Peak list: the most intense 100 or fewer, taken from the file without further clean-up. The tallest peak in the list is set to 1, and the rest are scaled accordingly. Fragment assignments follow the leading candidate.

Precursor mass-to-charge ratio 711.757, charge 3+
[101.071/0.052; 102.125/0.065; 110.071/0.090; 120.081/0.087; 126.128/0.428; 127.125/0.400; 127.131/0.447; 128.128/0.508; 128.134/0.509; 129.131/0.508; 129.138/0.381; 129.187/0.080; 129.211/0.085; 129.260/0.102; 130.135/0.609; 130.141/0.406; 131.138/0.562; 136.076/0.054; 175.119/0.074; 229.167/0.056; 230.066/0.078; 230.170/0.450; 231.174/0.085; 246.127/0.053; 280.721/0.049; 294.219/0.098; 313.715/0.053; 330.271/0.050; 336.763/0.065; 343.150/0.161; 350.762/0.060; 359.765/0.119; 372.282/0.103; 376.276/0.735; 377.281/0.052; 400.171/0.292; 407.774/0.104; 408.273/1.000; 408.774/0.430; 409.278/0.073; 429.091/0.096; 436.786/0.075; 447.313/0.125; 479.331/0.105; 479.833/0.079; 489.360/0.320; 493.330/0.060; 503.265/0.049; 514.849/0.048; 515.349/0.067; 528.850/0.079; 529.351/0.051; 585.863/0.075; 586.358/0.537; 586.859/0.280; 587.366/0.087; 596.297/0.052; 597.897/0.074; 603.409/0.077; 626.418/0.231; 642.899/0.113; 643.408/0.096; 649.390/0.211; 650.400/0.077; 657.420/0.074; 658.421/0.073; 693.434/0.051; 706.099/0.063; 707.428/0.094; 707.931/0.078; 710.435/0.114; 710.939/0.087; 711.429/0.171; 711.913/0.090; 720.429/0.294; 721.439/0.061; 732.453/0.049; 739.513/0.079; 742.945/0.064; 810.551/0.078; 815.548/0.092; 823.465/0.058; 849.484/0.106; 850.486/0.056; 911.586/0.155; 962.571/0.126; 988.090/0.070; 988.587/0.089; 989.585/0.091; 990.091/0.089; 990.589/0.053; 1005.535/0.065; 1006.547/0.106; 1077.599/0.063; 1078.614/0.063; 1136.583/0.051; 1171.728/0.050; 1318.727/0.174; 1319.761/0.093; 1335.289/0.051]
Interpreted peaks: 376.28 y1 +K[TMT6plex], 489.36 y2 +I, 649.39 y3 +C[Carbamidomethyl], 720.43 y4 +A, 849.48 y5 +E, 962.57 y6 +L, 1077.60 y7 +D, 1318.73 y10 +GLA, 294.22 b1++ +[TMT6plex]-K[TMT6plex], 350.76 b2++ +L, 815.55 b3 +N[Deamidated], 408.27 b3++, 436.79 b4++ +G, 493.33 b5++ +L, 528.85 b6++ +A, 1171.73 b7 +D, 586.36 b7++, 642.90 b8++ +L, 707.43 b9++ +E, 742.95 b10++ +A, 706.10 precursor-NH3+++, 230.17 intact tag, 126.13 tag reporter, 127.13 tag reporter, 127.13 tag reporter, 128.13 tag reporter, 128.13 tag reporter, 129.13 tag reporter, 129.14 tag reporter, 130.14 tag reporter, 130.14 tag reporter, 131.14 tag reporter, 231.17 intact tag 13C, 377.28 y1 13C, 408.77 b3++ 13C, 409.28 b3++ 13C2, 529.35 b6++ 13C, 586.86 b7++ 13C, 587.37 b7++ 13C2, 707.93 b9++ 13C, 721.44 y4 13C, 850.49 y5 13C
Likeliest peptide: [TMT6plex]-K[TMT6plex]LN[Deamidated]GLADLEAC[Carbamidomethyl]IK[TMT6plex] [0.99]
Modified residues: a TMT 6/10/11-plex tag on the N-terminus, a TMT 6/10/11-plex tag on K1, deamidation on N3, carbamidomethylation on C11 and a TMT 6/10/11-plex tag on K13 | Backbone bonds with an ion: 12 of 12 | Measured neutral mass: 2132.249 Da | Order not fixed by the main ion series: none

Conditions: Sampled organism(s): Rattus norvegicus. Sample details: strain: INS-1E; material: cell lysate; medium: Krebs-Ringer bicarbonate HEPES buffer; multiplexed conditions: high glucose 16.7 mM and low glucose 2.5 mM at 5, 30 and 60 min. The sample was digested using trypsin. Tandem mass spectra were obtained on LTQ Orbitrap Elite.